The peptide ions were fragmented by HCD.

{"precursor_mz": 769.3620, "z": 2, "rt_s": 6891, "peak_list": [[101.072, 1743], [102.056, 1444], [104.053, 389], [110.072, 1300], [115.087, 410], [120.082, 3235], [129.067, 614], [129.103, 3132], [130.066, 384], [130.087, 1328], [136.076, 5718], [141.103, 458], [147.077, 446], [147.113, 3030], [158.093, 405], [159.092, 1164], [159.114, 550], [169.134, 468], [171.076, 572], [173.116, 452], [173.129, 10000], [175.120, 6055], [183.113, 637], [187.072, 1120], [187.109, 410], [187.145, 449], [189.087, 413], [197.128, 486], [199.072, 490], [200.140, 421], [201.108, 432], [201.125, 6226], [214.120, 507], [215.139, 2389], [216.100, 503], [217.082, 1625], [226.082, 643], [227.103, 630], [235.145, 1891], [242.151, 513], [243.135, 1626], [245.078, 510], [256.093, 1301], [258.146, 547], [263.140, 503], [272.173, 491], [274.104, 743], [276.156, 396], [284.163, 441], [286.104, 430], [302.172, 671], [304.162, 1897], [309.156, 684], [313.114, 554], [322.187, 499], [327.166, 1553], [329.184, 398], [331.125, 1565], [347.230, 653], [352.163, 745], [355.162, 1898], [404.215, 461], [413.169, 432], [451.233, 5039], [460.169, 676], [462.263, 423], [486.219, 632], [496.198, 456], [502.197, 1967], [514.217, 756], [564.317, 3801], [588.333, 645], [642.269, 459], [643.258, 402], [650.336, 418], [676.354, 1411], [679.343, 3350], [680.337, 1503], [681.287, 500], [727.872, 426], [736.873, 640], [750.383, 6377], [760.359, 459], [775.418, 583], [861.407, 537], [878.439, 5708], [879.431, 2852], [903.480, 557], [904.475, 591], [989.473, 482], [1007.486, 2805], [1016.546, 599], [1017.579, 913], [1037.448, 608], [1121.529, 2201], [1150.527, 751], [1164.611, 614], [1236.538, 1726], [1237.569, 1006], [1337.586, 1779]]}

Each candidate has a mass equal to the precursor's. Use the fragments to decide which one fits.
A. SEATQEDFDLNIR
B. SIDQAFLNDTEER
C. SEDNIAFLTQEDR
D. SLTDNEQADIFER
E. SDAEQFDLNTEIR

Chosen: D (SLTDNEQADIFER). Count the b and y ions that match: 2 for A, 4 for B, 2 for C, 13 for D and 2 for E.

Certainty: firm, 99%
Fragment assignments: y1 175.120, y2 304.162, y3 451.233, y4 564.317, y5 679.343, y6 750.383, y7 878.439, y8 1007.486, y9 1121.529, y10 1236.538, y11 1337.586, b2 201.125, b3 302.172, y1-NH3 158.093, y7-NH3 861.407, y8-H2O 989.473, b2-H2O 183.113, b3-H2O 284.163, b5-NH3 514.217, b6-H2O 642.269, b6-NH3 643.258, a2 173.129, precursor-H2O++ 760.359, AD internal 187.072, LT-CO internal 187.145, TD-CO internal 189.087, LT-H2O internal 197.128, TD-H2O internal 199.072, LT internal 215.139, TD internal 217.082, TDN-H2O internal 313.114, TDN internal 331.125, TDNE internal 460.169, immonium Q 101.072, immonium E 102.056, immonium F 120.082